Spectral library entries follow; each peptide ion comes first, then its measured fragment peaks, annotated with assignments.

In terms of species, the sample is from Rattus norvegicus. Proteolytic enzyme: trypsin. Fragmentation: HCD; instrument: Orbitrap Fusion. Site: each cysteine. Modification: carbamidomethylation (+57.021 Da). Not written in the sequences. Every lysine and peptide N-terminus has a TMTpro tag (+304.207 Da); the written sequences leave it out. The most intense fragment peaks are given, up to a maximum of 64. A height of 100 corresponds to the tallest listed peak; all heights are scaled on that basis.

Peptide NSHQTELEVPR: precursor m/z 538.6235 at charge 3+
140.082  11
158.092  23 = y1-NH3
175.119  100 = y1
185.165  49
201.123  19
213.087  15
213.160  44
229.118  19
230.170  31
233.180  12
237.087  17
243.134  19
255.145  49 = y2-NH3
272.171  52 = y2
276.166  19
299.666  12
301.570  12
303.198  13
305.214  45 = tag ion
308.180  67
320.225  37
320.848  13
321.209  30
322.177  16 = b3²⁺
322.241  17
323.225  36
327.680  24
330.690  21
362.235  27
371.240  47 = y3
380.850  25
386.207  19 = b4²⁺
388.287  18
397.854  26
398.825  53
399.815  17
419.257  50 = b1
442.273  25
451.319  33
478.294  32 = a2
481.309  15
482.271  14 = y4-H2O
488.278  25 = b2-H2O
495.288  43
500.283  21 = y4
506.289  66 = b2
508.341  48
515.330  14
563.298  12
613.367  41 = y5
615.350  29 = a3
637.384  36
643.347  21 = b3
721.958  13
724.398  15 = y6-H2O
742.407  23 = y6
766.427  21
843.457  34 = y7
865.494  12
916.484  13
917.485  20
921.502  12
922.505  27
954.490  16 = y8-NH3
Confidence in the match: very high, 99%

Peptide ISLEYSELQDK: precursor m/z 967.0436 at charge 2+
120.081  7
136.076  4 = Imm-Y
175.119  6
179.170  7
199.108  4
201.123  6 = int SL
227.103  8
230.170  27
232.177  5
233.180  18
248.193  5
280.096  5
301.570  4
304.230  5
305.214  67 = tag ion
330.166  6 = int SLE
338.182  5
348.256  4
388.288  19
390.303  54 = a1
417.295  4
418.298  100 = b1
436.255  7
451.320  91 = y1
475.320  3
477.336  3 = a2
487.320  13 = b2-H2O
493.230  3 = int SLEY
505.330  43 = b2
547.316  5
548.372  5
566.347  32 = y2
590.419  10 = a3
600.404  11 = b3-H2O
618.415  22 = b3
676.340  4
676.392  4 = y3-H2O
677.342  18
677.377  8 = y3-NH3
694.405  20 = y3
719.461  8 = a4
724.192  4
724.229  8
747.457  53 = b4
807.490  18 = y4
882.525  5 = a5
903.436  5
910.520  20 = b5
936.529  6 = y5
979.539  5 = b6-H2O
997.554  15 = b6
1023.561  15 = y6
1098.596  5 = a7
1108.582  8 = b7-H2O
1126.595  19 = b7
1186.628  10 = y7
1239.675  7 = b8
1315.666  4 = y8
1367.728  4 = b9
1482.761  3 = b10
1483.766  5 = b10 isotope
1515.779  6 = y10
1772.935  5
1777.955  9
Confidence in the match: very high, 99%

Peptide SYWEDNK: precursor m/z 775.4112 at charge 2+
136.076  5 = Imm-Y
159.092  7 = Imm-W
173.150  5
175.156  4
191.082  4
212.469  50
212.476  11
230.170  54
232.177  8
233.180  20
248.194  7
299.102  4
304.230  3
305.214  66 = tag ion
323.224  9
336.200  5
348.256  5
350.150  7 = int YW
362.236  5
364.251  26 = a1
374.235  14
388.288  29
392.246  100 = b1
411.244  3
414.278  5
442.273  6
451.319  52 = y1
509.305  4
527.315  33 = a2
537.299  20 = b2-H2O
548.336  8 = y2-NH3
555.271  3
555.310  59 = b2
565.363  85 = y2
572.337  3
680.389  34 = y3
697.397  3
713.394  26 = a3
741.390  25 = b3
768.905  3
791.421  6 = y4-H2O
792.403  4 = y4-NH3
809.433  19 = y4
842.435  8 = a4
870.431  27 = b4
967.448  5 = b5-H2O
985.458  46 = b5
995.509  14 = y5
1072.507  4
1099.500  10 = b6
1100.488  9
1117.513  8
1158.573  9 = y6
1165.522  4
1237.569  4
1245.604  6
1375.666  6
1377.669  6
1388.674  6
1389.675  9
1390.675  11
1392.684  11
1393.692  17
1394.697  23
Confidence in the match: very high, 99%

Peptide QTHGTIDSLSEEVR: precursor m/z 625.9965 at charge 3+
158.092  15 = y1-NH3
167.093  8 = int HG-CO
175.119  43 = y1
187.144  10
195.088  18 = int HG
211.119  10 = int TH-CO
217.082  9 = int SE
230.170  29
233.180  10
239.114  14 = int TH
257.160  10 = y2-NH3
274.187  66 = y2
300.183  15
305.214  31 = tag ion
313.191  11
314.180  11
322.196  56
322.241  11
323.224  10
336.193  25 = b3²⁺
346.124  10 = int SEE
364.704  31 = b4²⁺
388.288  11
401.230  7
403.230  15 = y3
405.278  14 = a1
406.222  19 = b5-H2O²⁺
415.228  18 = b5²⁺
420.241  100
433.273  83 = b1
436.254  15
451.320  61
490.275  8
490.294  15
491.278  63
491.312  8
506.326  15 = a2
516.310  27 = b2-H2O
519.310  47
534.321  73 = b2
538.352  16
579.378  9
588.332  8
590.383  11
596.285  12
618.378  56
619.305  21 = y5
623.404  7
635.405  78
671.380  10 = b3
692.463  8
732.389  10 = y6
734.472  10
819.420  57 = y7
833.541  29
934.448  33 = y8
1047.531  15 = y9
1091.638  7
1092.640  11
1096.653  9
1097.656  16
1148.579  8 = y10
1205.600  15 = y11
1206.602  15 = y11 isotope
Confidence in the match: very high, 99%

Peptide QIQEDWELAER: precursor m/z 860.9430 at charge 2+
157.134  5 = int LA-CO
158.092  10 = y1-NH3
159.092  16 = Imm-W
175.119  49 = y1
185.128  3 = int LA
201.087  4 = int AE
230.170  9
233.180  5
242.150  3 = int IQ
266.150  6
269.124  6
284.160  5
287.135  5 = y2-NH3
294.144  6
299.103  3
302.113  4 = int DW
304.161  5 = y2
305.214  10 = tag ion
312.155  11
314.171  3 = int ELA
316.129  10 = int WE
322.240  4
340.161  3
358.172  6 = y3-NH3
373.135  4 = int QED
375.198  6 = y3
405.278  14 = a1
429.212  3 = int WEL
431.156  5 = int EDW
433.273  54 = b1
471.255  5 = y4-NH3
488.282  43 = y4
518.362  7 = a2
542.188  3
546.357  16 = b2
617.327  4 = y5
674.415  12 = b3
786.376  4 = y6-NH3
801.344  4
803.404  100 = y6
803.455  8 = b4
901.407  3 = y7-NH3
918.431  14 = y7
918.485  29 = b5
994.425  3
995.427  3
1047.473  4 = y8
1104.557  4 = b6
1158.508  3 = y9-NH3
1175.531  5 = y9
1224.481  4
1233.606  6 = b7
1288.616  10 = y10
1491.720  4
1542.723  6
1543.722  9
1546.732  3
1547.739  4
1548.738  10
1559.744  13
1560.745  29
1563.754  9
1564.758  15
1565.762  32
Confidence in the match: very high, 99%